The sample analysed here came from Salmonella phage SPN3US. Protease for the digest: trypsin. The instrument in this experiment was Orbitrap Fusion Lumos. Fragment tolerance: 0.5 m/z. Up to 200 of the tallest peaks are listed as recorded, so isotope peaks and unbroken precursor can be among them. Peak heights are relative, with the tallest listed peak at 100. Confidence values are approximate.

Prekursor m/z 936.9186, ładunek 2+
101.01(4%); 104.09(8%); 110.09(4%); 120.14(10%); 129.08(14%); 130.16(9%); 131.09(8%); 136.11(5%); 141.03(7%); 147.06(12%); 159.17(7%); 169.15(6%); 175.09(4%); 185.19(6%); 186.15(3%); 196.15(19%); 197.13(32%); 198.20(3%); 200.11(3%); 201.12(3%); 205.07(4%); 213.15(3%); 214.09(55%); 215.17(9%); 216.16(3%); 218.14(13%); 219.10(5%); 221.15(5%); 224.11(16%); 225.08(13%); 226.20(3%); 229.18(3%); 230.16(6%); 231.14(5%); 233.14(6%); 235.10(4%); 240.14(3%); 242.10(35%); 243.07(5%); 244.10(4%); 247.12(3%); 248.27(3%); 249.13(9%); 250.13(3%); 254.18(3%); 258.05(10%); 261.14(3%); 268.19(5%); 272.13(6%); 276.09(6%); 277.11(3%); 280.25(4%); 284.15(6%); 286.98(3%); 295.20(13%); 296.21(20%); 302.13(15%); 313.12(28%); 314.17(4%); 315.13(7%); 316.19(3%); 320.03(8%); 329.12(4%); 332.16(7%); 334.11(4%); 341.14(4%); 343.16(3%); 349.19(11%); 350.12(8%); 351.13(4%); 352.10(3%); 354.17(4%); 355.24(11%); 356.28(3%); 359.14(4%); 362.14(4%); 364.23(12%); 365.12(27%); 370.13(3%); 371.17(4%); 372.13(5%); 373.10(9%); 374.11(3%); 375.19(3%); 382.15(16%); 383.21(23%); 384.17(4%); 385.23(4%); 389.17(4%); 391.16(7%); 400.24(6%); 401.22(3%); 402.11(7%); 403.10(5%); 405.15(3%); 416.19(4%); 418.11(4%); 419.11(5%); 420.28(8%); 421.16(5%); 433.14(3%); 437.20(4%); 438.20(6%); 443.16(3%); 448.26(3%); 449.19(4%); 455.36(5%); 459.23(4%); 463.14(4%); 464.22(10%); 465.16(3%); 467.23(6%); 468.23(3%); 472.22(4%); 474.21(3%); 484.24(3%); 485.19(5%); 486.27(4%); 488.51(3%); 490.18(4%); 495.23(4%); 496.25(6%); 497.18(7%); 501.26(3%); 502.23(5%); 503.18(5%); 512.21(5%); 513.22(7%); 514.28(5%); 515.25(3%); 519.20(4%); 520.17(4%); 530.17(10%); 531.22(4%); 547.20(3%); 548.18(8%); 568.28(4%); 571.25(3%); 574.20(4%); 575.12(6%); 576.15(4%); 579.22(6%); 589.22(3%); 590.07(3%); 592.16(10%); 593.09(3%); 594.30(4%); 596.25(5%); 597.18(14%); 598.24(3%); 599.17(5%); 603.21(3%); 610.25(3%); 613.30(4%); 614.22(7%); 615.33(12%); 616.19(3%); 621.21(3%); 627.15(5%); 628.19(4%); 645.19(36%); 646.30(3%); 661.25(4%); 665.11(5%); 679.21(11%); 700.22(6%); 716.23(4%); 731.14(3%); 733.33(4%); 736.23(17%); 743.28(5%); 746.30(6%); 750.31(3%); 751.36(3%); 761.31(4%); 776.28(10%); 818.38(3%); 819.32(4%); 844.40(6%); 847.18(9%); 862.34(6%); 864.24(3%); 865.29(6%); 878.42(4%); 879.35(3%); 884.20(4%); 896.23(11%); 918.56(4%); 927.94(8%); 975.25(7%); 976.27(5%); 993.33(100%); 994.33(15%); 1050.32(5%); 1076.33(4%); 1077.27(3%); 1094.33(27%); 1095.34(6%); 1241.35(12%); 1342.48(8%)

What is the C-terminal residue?
Lysine, i.e. K.

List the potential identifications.
QLASMTFTPC(+57.02)GSQDMAK
Conf.: 99%
Close rivals: none found

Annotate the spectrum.
101.01 → a1
120.14 → imm F
129.08 → y1-H2O
147.06 → y1
200.11 → y2-H2O
214.09 → a2
218.14 → y2
224.11 → b2-H2O
242.10 → b2
295.20 → b3-H2O
296.21 → b3-NH3
313.12 → b3
349.19 → y3
372.13 → a4
382.15 → b4-H2O
383.21 → b4-NH3
384.17 → b4-NH3 iso1
400.24 → b4
464.22 → y4
465.16 → y4 iso1
513.22 → b5-H2O
574.20 → y5-H2O
592.16 → y5
593.09 → y5 iso1
614.22 → b6-H2O
615.33 → b6-NH3
616.19 → b6-NH3 iso1
661.25 → y6-H2O
679.21 → y6
736.23 → y7
761.31 → b7-H2O
862.34 → b8-H2O
896.23 → y8
927.94 → p-H2O^2
993.33 → y9
994.33 → y9 iso1
1094.33 → y10
1095.34 → y10 iso1
1241.35 → y11
1342.48 → y12

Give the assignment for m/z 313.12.
The signal at m/z 313.12 corresponds to b3, namely the first 3 residues (QLA), charge 1+.

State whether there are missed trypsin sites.
No, none.

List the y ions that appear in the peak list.
y1, y2, y3, y4, y5, y6, y7, y8, y9, y10, y11 and y12.